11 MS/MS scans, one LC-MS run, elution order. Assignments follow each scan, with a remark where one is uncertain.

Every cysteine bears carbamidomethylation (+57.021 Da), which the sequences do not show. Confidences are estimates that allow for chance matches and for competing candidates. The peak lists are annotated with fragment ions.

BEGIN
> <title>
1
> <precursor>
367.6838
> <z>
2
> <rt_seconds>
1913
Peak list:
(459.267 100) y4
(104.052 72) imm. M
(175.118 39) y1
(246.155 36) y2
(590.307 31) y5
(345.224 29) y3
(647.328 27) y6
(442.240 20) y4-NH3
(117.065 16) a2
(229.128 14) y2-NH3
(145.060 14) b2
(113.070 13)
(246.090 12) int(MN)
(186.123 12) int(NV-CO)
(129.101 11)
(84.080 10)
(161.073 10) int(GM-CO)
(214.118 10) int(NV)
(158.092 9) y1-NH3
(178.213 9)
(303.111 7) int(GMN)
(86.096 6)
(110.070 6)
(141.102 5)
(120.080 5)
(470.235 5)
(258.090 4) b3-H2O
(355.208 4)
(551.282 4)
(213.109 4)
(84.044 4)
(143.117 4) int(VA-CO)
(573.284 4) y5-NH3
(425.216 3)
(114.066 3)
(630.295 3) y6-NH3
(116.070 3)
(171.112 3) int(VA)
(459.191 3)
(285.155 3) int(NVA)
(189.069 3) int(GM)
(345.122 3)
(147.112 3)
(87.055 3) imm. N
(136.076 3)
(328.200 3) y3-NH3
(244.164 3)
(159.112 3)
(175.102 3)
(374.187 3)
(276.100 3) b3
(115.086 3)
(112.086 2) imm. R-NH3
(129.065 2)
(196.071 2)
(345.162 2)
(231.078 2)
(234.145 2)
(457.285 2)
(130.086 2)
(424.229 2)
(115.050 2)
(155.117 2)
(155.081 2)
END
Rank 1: SGMNVAR
Certainty: probable
PTMs: none
Cleavages seen: 6 of 6
Protein: Pyruvate kinase PKM (PKM, P14618)
Protein's organism: Homo sapiens
Measured neutral mass: 733.353 Da

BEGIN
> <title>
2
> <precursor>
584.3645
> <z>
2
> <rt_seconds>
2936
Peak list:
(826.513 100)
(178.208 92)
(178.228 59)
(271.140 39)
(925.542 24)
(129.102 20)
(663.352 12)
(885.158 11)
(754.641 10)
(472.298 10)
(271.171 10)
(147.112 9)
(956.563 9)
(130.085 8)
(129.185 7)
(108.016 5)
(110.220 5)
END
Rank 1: unassigned
Measured neutral mass: 1166.714 Da

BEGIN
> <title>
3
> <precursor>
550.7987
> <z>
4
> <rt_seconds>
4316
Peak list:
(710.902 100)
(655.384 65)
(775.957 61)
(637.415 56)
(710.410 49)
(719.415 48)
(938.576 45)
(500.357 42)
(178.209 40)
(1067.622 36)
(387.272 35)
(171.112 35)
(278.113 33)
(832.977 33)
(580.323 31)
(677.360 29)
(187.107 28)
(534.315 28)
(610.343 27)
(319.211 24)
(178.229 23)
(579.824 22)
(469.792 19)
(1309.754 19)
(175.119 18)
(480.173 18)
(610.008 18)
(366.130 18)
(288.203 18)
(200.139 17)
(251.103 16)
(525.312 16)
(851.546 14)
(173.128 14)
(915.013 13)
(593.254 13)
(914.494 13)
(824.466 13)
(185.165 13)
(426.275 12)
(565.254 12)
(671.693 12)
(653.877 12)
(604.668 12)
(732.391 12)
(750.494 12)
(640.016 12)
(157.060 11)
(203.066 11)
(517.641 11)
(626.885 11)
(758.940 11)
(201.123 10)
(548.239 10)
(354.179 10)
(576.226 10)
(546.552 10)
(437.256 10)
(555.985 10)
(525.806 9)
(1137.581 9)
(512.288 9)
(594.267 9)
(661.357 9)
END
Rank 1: no peptide assigned
Measured neutral mass: 2199.166 Da

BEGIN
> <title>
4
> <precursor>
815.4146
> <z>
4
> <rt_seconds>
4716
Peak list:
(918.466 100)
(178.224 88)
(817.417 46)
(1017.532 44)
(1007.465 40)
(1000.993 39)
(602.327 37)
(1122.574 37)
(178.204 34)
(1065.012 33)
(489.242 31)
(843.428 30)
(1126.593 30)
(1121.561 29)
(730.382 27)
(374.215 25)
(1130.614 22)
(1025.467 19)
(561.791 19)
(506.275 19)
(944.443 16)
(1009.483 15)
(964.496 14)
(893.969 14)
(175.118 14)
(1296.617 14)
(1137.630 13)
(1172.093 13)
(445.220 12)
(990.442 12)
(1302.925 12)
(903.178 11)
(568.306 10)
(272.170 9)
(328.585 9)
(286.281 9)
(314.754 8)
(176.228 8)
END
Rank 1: unknown
Measured neutral mass: 3257.629 Da

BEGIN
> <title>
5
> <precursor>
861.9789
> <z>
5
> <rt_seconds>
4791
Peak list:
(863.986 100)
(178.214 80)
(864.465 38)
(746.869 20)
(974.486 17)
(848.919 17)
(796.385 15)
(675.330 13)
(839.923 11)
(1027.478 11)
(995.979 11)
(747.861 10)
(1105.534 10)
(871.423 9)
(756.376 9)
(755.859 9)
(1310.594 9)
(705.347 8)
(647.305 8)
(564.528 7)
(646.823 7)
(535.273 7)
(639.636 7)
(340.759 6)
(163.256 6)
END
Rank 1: no confident match
Measured neutral mass: 4304.858 Da

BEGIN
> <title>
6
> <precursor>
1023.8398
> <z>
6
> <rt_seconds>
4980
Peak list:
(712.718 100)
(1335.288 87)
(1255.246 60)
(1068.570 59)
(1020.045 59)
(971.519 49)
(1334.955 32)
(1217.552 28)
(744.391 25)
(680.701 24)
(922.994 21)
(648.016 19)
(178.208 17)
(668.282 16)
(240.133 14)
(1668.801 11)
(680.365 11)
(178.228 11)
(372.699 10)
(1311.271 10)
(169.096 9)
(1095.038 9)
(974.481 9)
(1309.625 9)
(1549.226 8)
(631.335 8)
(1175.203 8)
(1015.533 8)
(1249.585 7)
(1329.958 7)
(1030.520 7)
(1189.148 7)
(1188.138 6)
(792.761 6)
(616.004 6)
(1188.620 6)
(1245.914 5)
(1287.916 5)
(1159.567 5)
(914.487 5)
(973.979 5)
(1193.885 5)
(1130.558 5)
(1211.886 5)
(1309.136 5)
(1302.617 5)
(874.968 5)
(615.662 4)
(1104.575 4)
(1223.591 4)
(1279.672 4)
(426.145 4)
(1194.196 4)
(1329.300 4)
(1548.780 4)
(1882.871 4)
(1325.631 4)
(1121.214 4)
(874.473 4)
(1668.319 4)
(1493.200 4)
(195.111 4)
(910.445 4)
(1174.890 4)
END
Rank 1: unknown
Measured neutral mass: 6136.995 Da

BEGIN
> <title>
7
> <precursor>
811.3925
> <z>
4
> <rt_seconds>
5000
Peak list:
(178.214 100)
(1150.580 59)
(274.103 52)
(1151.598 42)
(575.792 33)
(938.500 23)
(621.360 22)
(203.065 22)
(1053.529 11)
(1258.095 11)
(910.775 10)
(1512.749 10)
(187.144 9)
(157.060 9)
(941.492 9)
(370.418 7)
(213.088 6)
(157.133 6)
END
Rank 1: no confident match
Measured neutral mass: 3241.541 Da

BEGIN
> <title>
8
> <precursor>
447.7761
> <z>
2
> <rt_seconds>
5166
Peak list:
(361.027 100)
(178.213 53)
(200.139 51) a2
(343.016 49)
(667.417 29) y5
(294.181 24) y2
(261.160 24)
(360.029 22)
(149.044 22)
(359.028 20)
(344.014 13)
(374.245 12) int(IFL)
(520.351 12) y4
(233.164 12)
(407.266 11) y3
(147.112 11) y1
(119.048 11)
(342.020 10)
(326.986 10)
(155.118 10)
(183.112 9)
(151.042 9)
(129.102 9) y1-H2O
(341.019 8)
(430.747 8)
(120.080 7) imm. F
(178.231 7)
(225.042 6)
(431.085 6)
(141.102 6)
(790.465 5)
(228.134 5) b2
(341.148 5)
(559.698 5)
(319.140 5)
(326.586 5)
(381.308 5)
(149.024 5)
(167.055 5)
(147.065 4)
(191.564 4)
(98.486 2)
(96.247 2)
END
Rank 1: NIFLLFK
Certainty: favoured
Measured neutral mass: 893.538 Da

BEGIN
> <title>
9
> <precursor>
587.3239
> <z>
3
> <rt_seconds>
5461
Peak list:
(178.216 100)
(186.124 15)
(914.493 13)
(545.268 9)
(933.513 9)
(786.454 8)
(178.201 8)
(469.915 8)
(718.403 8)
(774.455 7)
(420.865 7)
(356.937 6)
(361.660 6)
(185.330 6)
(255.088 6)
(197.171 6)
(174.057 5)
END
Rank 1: none found
Measured neutral mass: 1758.950 Da

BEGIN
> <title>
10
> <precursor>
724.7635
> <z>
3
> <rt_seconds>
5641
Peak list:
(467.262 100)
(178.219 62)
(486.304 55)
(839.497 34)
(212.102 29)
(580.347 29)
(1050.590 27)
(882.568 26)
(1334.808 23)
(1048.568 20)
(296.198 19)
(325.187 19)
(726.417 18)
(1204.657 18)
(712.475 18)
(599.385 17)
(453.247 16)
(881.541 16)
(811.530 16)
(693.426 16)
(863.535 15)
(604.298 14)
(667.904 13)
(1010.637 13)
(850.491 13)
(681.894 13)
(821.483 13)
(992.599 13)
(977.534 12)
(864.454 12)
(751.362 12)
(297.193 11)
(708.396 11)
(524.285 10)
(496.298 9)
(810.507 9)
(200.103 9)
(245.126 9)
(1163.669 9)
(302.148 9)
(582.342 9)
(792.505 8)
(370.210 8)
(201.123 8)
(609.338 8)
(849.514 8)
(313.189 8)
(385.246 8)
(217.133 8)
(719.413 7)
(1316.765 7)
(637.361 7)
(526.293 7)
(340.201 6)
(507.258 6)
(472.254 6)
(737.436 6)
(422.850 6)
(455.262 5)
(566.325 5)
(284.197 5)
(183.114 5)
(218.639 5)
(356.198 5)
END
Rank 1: no reliable match
Measured neutral mass: 2171.269 Da

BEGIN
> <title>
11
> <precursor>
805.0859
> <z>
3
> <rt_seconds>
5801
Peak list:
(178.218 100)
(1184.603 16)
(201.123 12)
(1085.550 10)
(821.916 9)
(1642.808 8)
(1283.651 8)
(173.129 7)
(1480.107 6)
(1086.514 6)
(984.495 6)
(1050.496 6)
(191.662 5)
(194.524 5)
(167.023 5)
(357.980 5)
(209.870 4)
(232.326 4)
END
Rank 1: unidentified
Measured neutral mass: 2412.236 Da

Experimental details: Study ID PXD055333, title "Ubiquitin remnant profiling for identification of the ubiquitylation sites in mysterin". The sample is from Homo sapiens. The digestion used trypsin. Instrument and fragmentation method: Orbitrap Fusion Lumos, HCD.